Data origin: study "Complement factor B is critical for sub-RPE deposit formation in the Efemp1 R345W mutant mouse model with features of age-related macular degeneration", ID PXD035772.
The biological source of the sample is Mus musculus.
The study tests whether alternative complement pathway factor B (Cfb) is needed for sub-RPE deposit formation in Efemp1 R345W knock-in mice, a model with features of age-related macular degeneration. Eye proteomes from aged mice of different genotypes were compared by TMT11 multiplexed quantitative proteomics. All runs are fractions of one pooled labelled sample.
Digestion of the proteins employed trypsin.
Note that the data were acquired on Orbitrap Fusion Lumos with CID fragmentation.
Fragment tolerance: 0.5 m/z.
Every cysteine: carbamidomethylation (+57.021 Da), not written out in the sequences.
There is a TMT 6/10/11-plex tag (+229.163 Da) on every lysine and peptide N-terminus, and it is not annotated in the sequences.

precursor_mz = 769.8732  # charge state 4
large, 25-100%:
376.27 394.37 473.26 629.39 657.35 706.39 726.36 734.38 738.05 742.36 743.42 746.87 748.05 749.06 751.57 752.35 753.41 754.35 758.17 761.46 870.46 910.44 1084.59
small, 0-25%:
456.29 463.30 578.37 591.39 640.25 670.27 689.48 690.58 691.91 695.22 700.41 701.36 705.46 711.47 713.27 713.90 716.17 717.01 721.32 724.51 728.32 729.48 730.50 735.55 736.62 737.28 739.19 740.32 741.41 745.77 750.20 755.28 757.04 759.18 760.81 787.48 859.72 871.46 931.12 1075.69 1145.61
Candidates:
  ALSQAAVEEEEEEEEEEEPVQSK (prob. 90%)
Chemical formula: C123[13C]8H208N28[15N]2O54 | Theoretical neutral mass: 3075.4661 Da | Bond coverage: 10 of 22 | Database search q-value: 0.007 | Protein match: RRP12-like protein (Rrp12, Q6P5B0) | Protein positions: 1048-1070 | Organism: Mus musculus | Precursor neutral mass: 3075.464 Da | Order taken from the database: A1-Q4, A6-V7, P19-V20
Marked peaks:
  376.27 y1
  394.37 y5++
  463.30 y2
  591.39 y3
  629.39 b4
  700.41 b5
  717.01 y10++
  758.17 b12++
  787.48 y5
  870.46 b7
  871.46 b7 13C
  910.44 y13++
  1145.61 b18++